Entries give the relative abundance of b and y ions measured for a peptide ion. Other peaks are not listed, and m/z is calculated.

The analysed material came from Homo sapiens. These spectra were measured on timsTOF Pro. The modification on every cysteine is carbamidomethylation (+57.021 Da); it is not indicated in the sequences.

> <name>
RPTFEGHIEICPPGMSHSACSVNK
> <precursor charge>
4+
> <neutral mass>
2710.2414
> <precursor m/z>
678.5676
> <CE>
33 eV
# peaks
261.156: 57 <y2>
383.182: 30 <y7++>
413.204: 44 <b7++>
447.256: 12 <y4>
451.711: 40 <y8++>
469.746: 65 <b8++>
495.227: 20 <y9++>
534.267: 100 <b9++>
589.258: 41 <y11++>
590.809: 34 <b10++>
607.287: 21 <y5>
631.320: 39 <b5>
637.784: 46 <y12++>
670.824: 35 <b11++>
678.324: 53 <y6>
686.311: 54 <y13++>
688.341: 93 <b6>
719.351: 30 <b12++>
765.356: 48 <y7>
766.326: 23 <y14++>
796.388: 39 <b14++>
825.400: 66 <b7>
887.389: 41 <y16++>
902.415: 19 <y8>
905.424: 32 <b16++>
938.484: 33 <b8>
943.932: 36 <y17++>
989.447: 17 <y9>
1067.527: 8 <b9>
1120.487: 20 <y10>
1226.054: 8 <b22++>
1274.562: 10 <y12>
1340.642: 8 <b11>
END

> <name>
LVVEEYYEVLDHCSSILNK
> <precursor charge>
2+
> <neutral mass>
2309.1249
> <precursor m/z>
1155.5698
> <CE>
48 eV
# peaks
147.113: 14 <y1>
261.156: 100 <y2>
374.240: 16 <y3>
441.271: 70 <b4>
487.324: 77 <y4>
570.313: 69 <b5>
574.356: 61 <y5>
661.388: 33 <y6>
733.377: 76 <b6>
821.419: 16 <y7>
896.440: 14 <b7>
958.477: 59 <y8>
1025.483: 14 <b8>
1073.504: 14 <y9>
1124.551: 36 <b9>
1186.589: 93 <y10>
1237.635: 16 <b10>
END

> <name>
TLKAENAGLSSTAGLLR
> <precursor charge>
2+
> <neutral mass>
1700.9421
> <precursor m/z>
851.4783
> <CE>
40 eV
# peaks
288.203: 49 <y2>
343.234: 25 <b3>
414.271: 76 <b4>
458.309: 48 <y4>
529.346: 50 <y5>
543.314: 10 <b5>
630.393: 11 <y6>
657.357: 46 <b6>
717.425: 9 <y7>
728.394: 36 <b7>
785.415: 23 <b8>
804.457: 100 <y8>
898.499: 46 <b9>
917.541: 61 <y9>
974.563: 11 <y10>
1045.600: 37 <y11>
1159.643: 18 <y12>
1173.611: 9 <b12>
1359.723: 20 <y14>
END

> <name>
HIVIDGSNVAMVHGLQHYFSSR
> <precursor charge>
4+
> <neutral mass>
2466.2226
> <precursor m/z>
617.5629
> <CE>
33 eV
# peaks
251.150: 46 <b2>
262.151: 51 <y2>
289.668: 30 <b5++>
318.179: 25 <b6++>
349.183: 51 <y3>
350.219: 11 <b3>
398.690: 20 <y6++>
463.303: 53 <b4>
468.251: 46 <b9++>
496.251: 41 <y4>
519.262: 35 <y8++>
547.773: 48 <y9++>
569.290: 30 <b11++>
578.330: 50 <b5>
616.302: 100 <y10++>
618.824: 17 <b12++>
635.351: 63 <b6>
659.315: 32 <y5>
665.836: 41 <y11++>
722.383: 37 <b7>
731.356: 56 <y12++>
766.875: 85 <y13++>
796.374: 34 <y6>
816.409: 42 <y14++>
836.426: 88 <b8>
836.435: 62 <b16++>
924.432: 50 <y7>
935.495: 32 <b9>
1002.971: 19 <y18++>
1006.532: 46 <b10>
1037.516: 36 <y8>
1059.513: 20 <y19++>
1060.031: 54 <b19++>
1094.538: 53 <y9>
1231.597: 17 <y10>
1330.665: 10 <y11>
END

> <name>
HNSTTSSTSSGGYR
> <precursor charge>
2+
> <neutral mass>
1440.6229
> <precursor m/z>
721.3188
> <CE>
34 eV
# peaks
252.109: 100 <b2>
339.141: 19 <b3>
440.189: 8 <b4>
541.237: 39 <b5>
628.269: 21 <b6>
727.337: 36 <y7>
814.369: 21 <y8>
901.401: 21 <y9>
990.412: 70 <b10>
1002.449: 8 <y10>
1190.528: 39 <y12>
1304.571: 52 <y13>
END

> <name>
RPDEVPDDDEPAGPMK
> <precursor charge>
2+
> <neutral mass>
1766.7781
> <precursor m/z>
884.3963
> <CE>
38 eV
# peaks
254.161: 100 <b2>
369.188: 80 <b3>
375.206: 62 <y3>
432.228: 13 <y4>
503.265: 38 <y5>
597.299: 46 <b5>
600.317: 71 <y6>
729.360: 27 <y7>
809.379: 12 <b7>
844.387: 31 <y8>
924.406: 38 <b8>
959.414: 11 <y9>
1039.433: 49 <b9>
1168.475: 35 <b10>
1171.494: 12 <y11>
1270.562: 53 <y12>
1336.565: 12 <b12>
1393.587: 26 <b13>
END

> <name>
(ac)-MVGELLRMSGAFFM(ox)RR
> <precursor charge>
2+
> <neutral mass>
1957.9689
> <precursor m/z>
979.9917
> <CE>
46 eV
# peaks
330.148: 9 <b3>
459.191: 69 <b4>
572.275: 100 <b5>
685.359: 60 <b6>
772.392: 47 <y5>
1059.533: 38 <b9>
1187.591: 19 <b11>
1274.625: 11 <y10>
1387.709: 38 <y11>
1500.793: 9 <y12>
END

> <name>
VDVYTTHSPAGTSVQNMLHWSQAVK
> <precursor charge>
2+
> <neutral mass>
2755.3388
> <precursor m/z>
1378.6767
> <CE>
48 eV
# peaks
477.234: 52 <b4>
718.388: 23 <y6>
816.389: 100 <b7>
855.447: 55 <y7>
903.421: 68 <b8>
968.531: 20 <y8>
END

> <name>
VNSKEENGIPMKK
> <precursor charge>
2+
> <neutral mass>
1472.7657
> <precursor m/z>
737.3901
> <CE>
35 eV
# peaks
301.151: 100 <b3>
406.248: 35 <y3>
503.301: 56 <y4>
558.288: 26 <b5>
916.492: 25 <y8>
END

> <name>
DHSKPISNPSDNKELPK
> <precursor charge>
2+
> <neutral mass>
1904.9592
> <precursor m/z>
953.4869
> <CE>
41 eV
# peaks
244.166: 58 <y2>
253.093: 62 <b2>
340.125: 51 <b3>
357.250: 100 <y3>
468.220: 68 <b4>
678.357: 15 <b6>
728.430: 55 <y6>
879.432: 74 <b8>
1027.542: 30 <y9>
1178.544: 34 <b11>
1292.587: 14 <b12>
1438.754: 34 <y13>
END

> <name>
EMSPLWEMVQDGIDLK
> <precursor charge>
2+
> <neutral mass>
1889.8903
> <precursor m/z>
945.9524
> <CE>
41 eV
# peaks
260.197: 45 <y2>
261.090: 60 <b2>
348.122: 40 <b3>
375.224: 64 <y3>
445.175: 20 <b4>
488.308: 61 <y4>
545.329: 52 <y5>
558.259: 100 <b5>
660.356: 55 <y6>
744.339: 28 <b6>
788.415: 38 <y7>
873.381: 21 <b7>
887.483: 52 <y8>
1004.422: 18 <b8>
1018.524: 30 <y9>
1103.490: 18 <b9>
1147.566: 35 <y10>
1333.646: 10 <y11>
END